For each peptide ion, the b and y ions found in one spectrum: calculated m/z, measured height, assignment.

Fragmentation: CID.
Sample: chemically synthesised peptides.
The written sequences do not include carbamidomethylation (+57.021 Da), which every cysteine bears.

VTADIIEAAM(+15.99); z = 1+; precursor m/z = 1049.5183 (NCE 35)
387.187 10 b4
437.170 80 y4
500.271 40 b5
550.254 110 y5
613.356 180 b6
663.338 40 y6
742.398 280 b7
778.365 40 y7
813.435 539 b8
849.402 60 y8
884.472 999 b9
950.450 20 y9

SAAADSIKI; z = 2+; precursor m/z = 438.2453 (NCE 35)
132.102 110 y1
159.076 290 b2
230.114 160 b3
230.660 20 y4 2+
260.197 240 y2
301.151 110 b4
359.211 130 y7 2+
373.281 370 y3
394.729 40 y8 2+
416.178 80 b5
460.313 80 y4
503.210 50 b6
575.340 250 y5
616.294 470 b7
646.377 330 y6
717.414 999 y7
744.389 559 b8
788.451 10 y8

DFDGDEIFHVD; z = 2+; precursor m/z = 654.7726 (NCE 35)
233.113 60 y2
263.103 270 b2
370.172 390 y3
378.130 200 b3
435.151 70 b4
517.241 749 y4
523.725 100 y9 2+
538.720 100 b9 2+
550.178 190 b5
588.254 340 b10 2+
597.259 60 y10 2+
630.325 460 y5
679.221 220 b6
759.367 290 y6
792.305 549 b7
874.394 170 y7
931.416 519 y8
939.373 410 b8
1046.443 999 y9
1076.432 220 b9
1175.500 30 b10

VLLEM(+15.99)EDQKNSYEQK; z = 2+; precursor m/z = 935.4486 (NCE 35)
275.171 143 y2
404.214 143 y3
455.286 71 b4
567.277 214 y4
634.791 214 y10 2+
654.309 428 y5
708.309 285 y11 2+
731.364 143 b6
733.845 71 b12 2+
768.352 785 y6
772.830 214 y12 2+
798.367 214 b13 2+
829.372 928 y13 2+
846.391 714 b7
862.396 143 b14 2+
885.914 214 y14 2+
896.447 500 y7
974.450 214 b8
1024.506 999 y8
1102.545 143 b9
1139.533 357 y9
1216.588 214 b10
1268.575 214 y10
1303.620 143 b11
1415.611 214 y11
1466.683 143 b12
1544.653 143 y12
1595.726 357 b13

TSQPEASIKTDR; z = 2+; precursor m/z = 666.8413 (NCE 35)
290.146 10 y2
317.146 20 b3
391.194 50 y3
395.725 30 y7 2+
508.772 629 y9 2+
519.289 90 y4
543.241 20 b5
572.801 80 y10 2+
579.786 20 b11 2+
614.278 30 b6
616.318 70 y11 2+
632.373 40 y5
701.310 20 b7
719.405 110 y6
790.442 130 y7
814.394 20 b8
919.484 40 y8
1016.537 999 y9
1043.537 10 b10
1144.596 20 y10
1158.564 110 b11

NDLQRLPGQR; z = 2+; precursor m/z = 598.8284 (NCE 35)
175.119 20 y1
230.077 20 b2
343.161 30 b3
457.252 140 y4
484.293 999 y8 2+
511.773 20 b9 2+
541.807 20 y9 2+
570.336 70 y5
627.321 50 b5
740.405 80 b6
837.458 40 b7
894.479 20 b8
1022.538 70 b9

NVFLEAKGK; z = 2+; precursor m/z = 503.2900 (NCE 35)
204.134 20 y2
214.119 180 b2
332.229 20 y3
361.187 170 b3
396.734 110 y7 2+
403.266 80 y4
446.269 100 y8 2+
474.271 40 b4
532.309 150 y5
603.314 20 b5
645.393 270 y6
674.351 20 b6
792.461 999 y7
859.467 10 b8

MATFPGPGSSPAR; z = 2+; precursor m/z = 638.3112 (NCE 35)
203.085 20 b2
304.133 60 b3
336.177 10 y7 2+
343.209 30 y3
413.214 230 y9 2+
430.241 30 y4
451.201 70 b4
486.749 150 y10 2+
517.273 20 y5
537.272 60 y11 2+
548.254 20 b5
572.791 20 y12 2+
605.275 30 b6
671.347 60 y7
728.369 70 y8
825.421 999 y9
846.381 20 b9
933.413 20 b10
972.490 50 y10
1073.537 20 y11

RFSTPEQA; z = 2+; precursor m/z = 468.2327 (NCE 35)
218.114 70 y2
295.158 20 b5 2+
304.177 10 b2
359.680 180 b6 2+
391.209 20 b3
423.709 999 b7 2+
444.209 170 y4
492.257 340 b4
545.257 20 y5
718.352 230 b6
846.410 30 b7

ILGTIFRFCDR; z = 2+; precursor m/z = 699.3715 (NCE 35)
227.175 71 b2
385.245 71 b4
450.177 250 y3
450.711 36 y6 2+
507.253 71 y7 2+
554.802 963 b9 2+
586.287 178 y9 2+
597.245 214 y4
612.316 36 b10 2+
642.830 71 y10 2+
645.397 107 b6
801.498 107 b7
900.414 71 y6
948.567 36 b8
1223.624 999 b10

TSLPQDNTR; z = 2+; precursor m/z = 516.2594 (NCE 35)
189.087 30 b2
276.167 10 y2
302.171 60 b3
365.678 749 y6 2+
390.210 30 y3
422.220 609 y7 2+
465.736 20 y8 2+
505.237 40 y4
633.295 30 y5
642.309 20 b6
730.348 999 y6
843.432 80 y7

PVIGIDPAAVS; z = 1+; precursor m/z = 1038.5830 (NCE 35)
367.234 30 b4
444.245 70 y5
480.318 70 b5
559.272 30 y6
595.345 509 b6
692.398 20 b7
729.378 20 y8
763.435 120 b8
834.472 390 b9
842.462 80 y9
933.540 999 b10